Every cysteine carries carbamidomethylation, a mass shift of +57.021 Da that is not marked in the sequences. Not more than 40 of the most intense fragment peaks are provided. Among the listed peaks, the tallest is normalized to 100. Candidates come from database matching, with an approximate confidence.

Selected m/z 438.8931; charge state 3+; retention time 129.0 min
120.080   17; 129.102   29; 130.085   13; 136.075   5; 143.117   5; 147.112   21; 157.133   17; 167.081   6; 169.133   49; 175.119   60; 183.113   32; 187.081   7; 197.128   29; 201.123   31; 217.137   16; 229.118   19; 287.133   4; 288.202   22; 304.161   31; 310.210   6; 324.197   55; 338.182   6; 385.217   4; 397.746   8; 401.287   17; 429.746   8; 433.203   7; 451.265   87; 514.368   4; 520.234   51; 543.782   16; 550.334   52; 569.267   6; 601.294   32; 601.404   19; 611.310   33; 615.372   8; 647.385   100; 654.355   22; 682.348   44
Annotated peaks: 175.119 (y(1)); 304.161 (y(2)); 433.203 (y(3)); 520.234 (y(4)); 543.782 (y(9)++); 601.294 (y(10)++); 229.118 (b(2)); 385.217 (b(3)); 611.310 (b(5)); 682.348 (b(6)); 287.133 (y(2)-NH3); 201.123 (a(2)); 654.355 (a(6))
Sequence: IDRPEAISEER (prob. 99%)
Formula: C54H91N17O21
Monoisotopic mass: 1313.6575 Da
Precursor mass error: -0.1 ppm
Explained intensity: 36%
Bonds covered: 9 of 10
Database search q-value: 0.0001
From protein: Small COPII coat GTPase SAR1B (SAR1B, Q9Y6B6)
Protein's organism: Homo sapiens
Neutral mass: 1313.657 Da
Residues whose order the peaks leave open: P4-E5

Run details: The biological material was derived from Homo sapiens. Proteolysis: trypsin. Analysis was carried out on Q Exactive.